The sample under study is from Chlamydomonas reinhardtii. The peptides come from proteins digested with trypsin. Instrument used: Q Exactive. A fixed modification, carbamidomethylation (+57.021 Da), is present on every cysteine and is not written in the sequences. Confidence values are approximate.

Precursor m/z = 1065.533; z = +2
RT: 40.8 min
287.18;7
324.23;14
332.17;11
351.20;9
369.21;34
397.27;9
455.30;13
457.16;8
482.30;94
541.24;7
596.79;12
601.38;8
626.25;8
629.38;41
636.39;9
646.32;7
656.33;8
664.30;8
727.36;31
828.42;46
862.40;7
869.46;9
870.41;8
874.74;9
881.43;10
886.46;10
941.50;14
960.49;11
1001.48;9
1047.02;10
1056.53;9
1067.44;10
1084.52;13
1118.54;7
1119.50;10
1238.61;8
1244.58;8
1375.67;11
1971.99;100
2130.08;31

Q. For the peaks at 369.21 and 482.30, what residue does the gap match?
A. A difference of 113.09 is observed; it matches leucine or isoleucine (L/I), residue mass 113.08.

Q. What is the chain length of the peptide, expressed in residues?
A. The peptide is 20 residues long.

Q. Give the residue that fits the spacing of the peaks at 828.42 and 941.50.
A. The residue mass of leucine or isoleucine (L/I) is 113.08, which matches the gap of 113.08.

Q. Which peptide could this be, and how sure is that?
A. ASPLLFQEDTSLTAGTSYTK
Estimated confidence: 0.99
Other candidates: none found

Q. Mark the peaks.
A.
  351.20 b4-H2O
  369.21 b4
  482.30 b5
  629.38 b6
  656.33 y6
  727.36 y7
  828.42 y8
  881.43 y16^2
  886.46 b8
  941.50 y9
  1001.48 b9
  1056.53 precursor-H2O^2
  1084.52 b10-H2O
  1244.58 y12
  1971.99 y18
  2130.08 precursor

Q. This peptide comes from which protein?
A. Ferroxidase-like protein (FOX1, Q8LL91), residues 295 to 314.

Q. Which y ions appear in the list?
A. y6, y7, y8, y9, y12, y16 and y18.

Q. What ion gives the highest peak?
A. m/z 1971.99 is y18: the last 18 residues (PLLFQEDTSLTAGTSYTK), charge 1+.

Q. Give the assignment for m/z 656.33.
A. The m/z 656.33 peak is y6, meaning the last 6 residues (GTSYTK), charge 1+.